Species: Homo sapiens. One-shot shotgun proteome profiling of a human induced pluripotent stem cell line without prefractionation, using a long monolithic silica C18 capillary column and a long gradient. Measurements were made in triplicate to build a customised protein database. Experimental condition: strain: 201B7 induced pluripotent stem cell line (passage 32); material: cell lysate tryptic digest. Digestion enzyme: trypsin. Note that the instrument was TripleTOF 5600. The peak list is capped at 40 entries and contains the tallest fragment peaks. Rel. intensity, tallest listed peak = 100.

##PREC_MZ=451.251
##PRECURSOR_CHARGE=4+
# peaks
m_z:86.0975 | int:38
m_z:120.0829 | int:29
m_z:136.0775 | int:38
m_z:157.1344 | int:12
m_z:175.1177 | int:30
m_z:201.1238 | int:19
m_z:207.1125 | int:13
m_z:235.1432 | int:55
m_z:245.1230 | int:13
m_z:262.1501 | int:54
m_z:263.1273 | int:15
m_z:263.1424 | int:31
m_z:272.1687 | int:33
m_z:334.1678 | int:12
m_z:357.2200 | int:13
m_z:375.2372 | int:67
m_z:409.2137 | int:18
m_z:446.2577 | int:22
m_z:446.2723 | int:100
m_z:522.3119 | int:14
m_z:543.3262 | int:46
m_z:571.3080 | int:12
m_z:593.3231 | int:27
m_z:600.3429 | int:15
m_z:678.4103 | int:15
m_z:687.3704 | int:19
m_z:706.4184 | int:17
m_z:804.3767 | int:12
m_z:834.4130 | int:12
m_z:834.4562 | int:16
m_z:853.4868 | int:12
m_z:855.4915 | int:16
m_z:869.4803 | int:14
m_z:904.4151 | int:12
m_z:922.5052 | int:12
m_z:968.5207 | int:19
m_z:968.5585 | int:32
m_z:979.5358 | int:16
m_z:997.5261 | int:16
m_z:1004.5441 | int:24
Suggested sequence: VYAILTHGIFSGPAISR, 99%
Modified residues: none
Theoretical neutral mass: 1800.9887 Da
Explained intensity: 71%
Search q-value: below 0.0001
Neutral mass: 1800.975 Da
Labelled peaks:
mz,ion
86.0975,immonium L/I
120.0829,immonium F
136.0775,immonium Y
175.1177,y1
201.1238,internal IS
235.1432,a2
245.1230,y2-17
262.1501,y2
263.1424,b2
272.1687,y5(2+)
357.2200,y3-18
375.2372,y3
409.2137,y8-17(2+)
446.2723,y4
543.3262,y5
571.3080,y11(2+)
600.3429,y6
687.3704,y7
834.4562,y8
968.5585,b9
1004.5441,y10